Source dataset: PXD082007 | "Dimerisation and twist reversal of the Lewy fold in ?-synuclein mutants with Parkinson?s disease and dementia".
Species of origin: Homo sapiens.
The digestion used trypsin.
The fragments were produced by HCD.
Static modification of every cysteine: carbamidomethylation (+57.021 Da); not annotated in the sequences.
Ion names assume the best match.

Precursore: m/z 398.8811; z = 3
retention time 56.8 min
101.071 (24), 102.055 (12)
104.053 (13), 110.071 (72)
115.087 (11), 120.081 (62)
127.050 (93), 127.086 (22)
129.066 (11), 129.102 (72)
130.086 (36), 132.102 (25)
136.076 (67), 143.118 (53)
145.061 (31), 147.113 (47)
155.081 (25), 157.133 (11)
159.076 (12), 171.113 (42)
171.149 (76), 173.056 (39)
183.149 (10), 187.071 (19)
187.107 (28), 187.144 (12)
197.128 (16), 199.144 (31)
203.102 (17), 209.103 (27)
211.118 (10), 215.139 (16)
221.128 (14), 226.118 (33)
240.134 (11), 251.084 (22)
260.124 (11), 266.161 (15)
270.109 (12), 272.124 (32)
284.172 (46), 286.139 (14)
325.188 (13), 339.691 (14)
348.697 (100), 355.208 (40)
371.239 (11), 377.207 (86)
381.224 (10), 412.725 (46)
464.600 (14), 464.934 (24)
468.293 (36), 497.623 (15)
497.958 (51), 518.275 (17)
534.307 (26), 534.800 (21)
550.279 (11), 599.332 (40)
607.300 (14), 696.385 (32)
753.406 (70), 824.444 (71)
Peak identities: 147.113: y1 | 284.172: y2 | 355.208: y3 | 468.293: y4 | 599.332: y5 | 696.385: y6 | 348.697: y6(2+) | 753.406: y7 | 377.207: y7(2+) | 824.444: y8 | 412.725: y8(2+) | 173.056: b2 | 272.124: b3 | 129.102: y1-H2O | 130.086: y1-NH3 | 266.161: y2-H2O | 145.061: a2 | 101.071: int(AG-CO) | 127.086: int(GP-CO) | 129.066: int(AG) | 143.118: int(VA-CO) | 155.081: int(GP) | 171.113: int(VA) | 171.149: int(VV-CO) | 199.144: int(VV) | 209.103: int(AH) | 226.118: int(AGP) | 325.188: int(VAGP) | 550.279: int(PMLAH) | 104.053: imm(M) | 110.071: imm(H)
Best candidate: GDVVAGPMLAHK - 99%
Mods: none | Elemental formula: C52H87N15O15S | Precursor mass error: -1.0 ppm | Source protein: Dihydrolipoyl dehydrogenase, mitochondrial (DLD, P09622) | Peptide ends: one end was not made by the enzyme | Order not fixed by the main ion series: G1-D2